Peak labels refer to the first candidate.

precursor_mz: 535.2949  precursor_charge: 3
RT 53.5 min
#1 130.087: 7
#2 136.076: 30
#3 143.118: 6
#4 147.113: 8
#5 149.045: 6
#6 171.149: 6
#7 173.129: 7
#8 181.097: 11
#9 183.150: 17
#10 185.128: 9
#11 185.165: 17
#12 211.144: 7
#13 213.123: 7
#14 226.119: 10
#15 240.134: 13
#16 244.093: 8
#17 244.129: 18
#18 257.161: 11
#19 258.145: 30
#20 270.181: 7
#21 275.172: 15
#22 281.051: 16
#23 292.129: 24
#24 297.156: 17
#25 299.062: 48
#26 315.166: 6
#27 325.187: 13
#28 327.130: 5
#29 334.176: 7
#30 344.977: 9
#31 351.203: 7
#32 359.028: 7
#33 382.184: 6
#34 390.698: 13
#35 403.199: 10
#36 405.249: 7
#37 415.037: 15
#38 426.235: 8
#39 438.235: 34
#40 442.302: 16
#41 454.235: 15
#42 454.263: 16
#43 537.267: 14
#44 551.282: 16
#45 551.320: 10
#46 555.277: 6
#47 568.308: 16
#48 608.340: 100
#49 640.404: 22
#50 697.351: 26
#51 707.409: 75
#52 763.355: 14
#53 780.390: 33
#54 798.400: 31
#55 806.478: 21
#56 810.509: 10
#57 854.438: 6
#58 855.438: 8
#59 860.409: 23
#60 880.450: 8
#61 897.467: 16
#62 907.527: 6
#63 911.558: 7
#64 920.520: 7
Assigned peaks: 130.087 y1-17, 136.076 Imm-Y, 147.113 y1, 183.150 internal-PL-28, 211.144 internal-PL, 226.119 b2-18, 244.093 internal-NE, 244.129 b2, 257.161 y2-18, 258.145 y2-17, 270.181 internal-VGL, 275.172 y2, 292.129 internal-YQ, 325.187 internal-PLN, 334.176 internal-GLY, 390.698 b7-18(2+), 438.235 y3, 454.263 b4, 551.282 b5-17, 551.320 y4, 555.277 internal-PLNET, 568.308 b5, 608.340 y5, 697.351 b6, 707.409 y6, 780.390 b7-18, 798.400 b7, 806.478 y7, 880.450 b8-17, 897.467 b8, 907.527 y8
Assignment: KDPLNETVVGLYQK
How sure: very high
Modifications: none | Explained intensity: 62% | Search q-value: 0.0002 | Precursor neutral mass: 1602.863 Da | Residues the ladder does not order: K1-D2, P3-L4

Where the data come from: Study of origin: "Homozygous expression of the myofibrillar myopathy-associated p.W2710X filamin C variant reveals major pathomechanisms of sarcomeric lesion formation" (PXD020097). Taxonomy: Mus musculus. Experimental condition: material: soleus muscle fiber sarcoplasm, laser-microdissected; extract: tryptic digest. The enzyme used for digestion was trypsin. Note that the instrument was Q Exactive.